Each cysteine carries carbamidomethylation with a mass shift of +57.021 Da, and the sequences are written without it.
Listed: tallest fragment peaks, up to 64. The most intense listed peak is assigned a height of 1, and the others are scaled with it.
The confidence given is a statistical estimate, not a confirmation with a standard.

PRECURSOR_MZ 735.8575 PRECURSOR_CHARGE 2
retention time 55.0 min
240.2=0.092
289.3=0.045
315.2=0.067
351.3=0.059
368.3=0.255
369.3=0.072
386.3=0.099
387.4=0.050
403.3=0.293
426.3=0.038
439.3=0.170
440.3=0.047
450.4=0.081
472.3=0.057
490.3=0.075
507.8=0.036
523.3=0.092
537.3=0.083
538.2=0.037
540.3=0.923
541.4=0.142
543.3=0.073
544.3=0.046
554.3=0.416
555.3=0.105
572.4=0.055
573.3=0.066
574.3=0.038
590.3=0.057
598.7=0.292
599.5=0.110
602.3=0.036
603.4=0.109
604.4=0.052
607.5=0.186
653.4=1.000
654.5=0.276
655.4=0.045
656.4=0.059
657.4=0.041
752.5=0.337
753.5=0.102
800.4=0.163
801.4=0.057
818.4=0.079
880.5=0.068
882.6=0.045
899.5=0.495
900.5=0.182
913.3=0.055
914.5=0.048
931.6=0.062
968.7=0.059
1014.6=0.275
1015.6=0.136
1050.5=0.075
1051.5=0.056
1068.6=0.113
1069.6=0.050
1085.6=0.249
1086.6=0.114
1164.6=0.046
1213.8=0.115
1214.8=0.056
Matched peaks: 289.3: y2 +NR, 403.3: y3 +N, 540.3: y4 +H, 653.4: y5 +L, 752.5: y6 +V, 899.5: y7 +F, 450.4: y7(2+), 1014.6: y8 +D, 1085.6: y9 +A, 543.3: y9(2+), 1213.8: y10 +Q, 607.5: y10(2+), 386.3: b3 +EQQ, 572.4: b5 +AD, 818.4: b7 +FV, 931.6: b8 +L, 1068.6: b9 +H, 523.3: y4-NH3, 882.6: y7-NH3, 240.2: b2-H2O, 368.3: b3-H2O, 439.3: b4-H2O, 554.3: b5-H2O, 800.4: b7-H2O, 1050.5: b9-H2O, 1164.6: b10-H2O, 541.4: y4+i, 654.5: y5+i, 753.5: y6+i, 900.5: y7+i, 1015.6: y8+i, 1069.6: b9+i, 1086.6: y9+i, 1214.8: y10+i
Hits:
* EQQADFVLHNNR (prob. 99%)
PTMs: none
Error: -0.5 ppm
Explained intensity: 77%
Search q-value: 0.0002
From protein: Dephospho-CoA kinase (coaE, Q6MIK8)
Species: Bdellovibrio bacteriovorus
Residues whose order the peaks leave open: E1-Q2, N11-R12

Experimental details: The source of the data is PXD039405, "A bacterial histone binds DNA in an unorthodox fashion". The sample: organism: Bdellovibrio bacteriovorus; material: cells; extract: sucrose gradient top fraction (soluble cytosolic proteins); method: LTQ Orbitrap Velos, CID, 120 min stepped gradient. Protein digestion was performed with trypsin. The fragments were produced by CID. Fragment tolerance: 0.5 m/z.